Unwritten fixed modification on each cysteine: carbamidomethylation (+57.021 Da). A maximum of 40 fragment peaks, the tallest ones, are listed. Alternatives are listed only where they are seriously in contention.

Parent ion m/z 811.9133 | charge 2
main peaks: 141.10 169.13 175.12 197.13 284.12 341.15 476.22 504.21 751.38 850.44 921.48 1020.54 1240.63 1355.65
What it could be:
1. VPADGYVAVQAYVDR 0.99
Modifications: none
Calculated mass: 1621.8100 Da
Order not shown by the fragments: V1-P2, G5-Y6, Q10-D14
Annotation:
| m/z | ion |
|---|---|
| 169.13 | a_2 |
| 175.12 | y_1 |
| 197.13 | b_2 |
| 284.12 | internal-PAD |
| 341.15 | internal-PADG |
| 751.38 | y_6 |
| 850.44 | y_7 |
| 921.48 | y_8 |
| 1020.54 | y_9 |
| 1240.63 | y_11 |
| 1355.65 | y_12 |

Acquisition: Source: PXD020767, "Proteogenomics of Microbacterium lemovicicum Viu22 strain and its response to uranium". Sample from Microbacterium sp. LEw-1055. The sample: strain: Viu22. Protease for the digest: trypsin. Mass spectrometer: Q Exactive HF.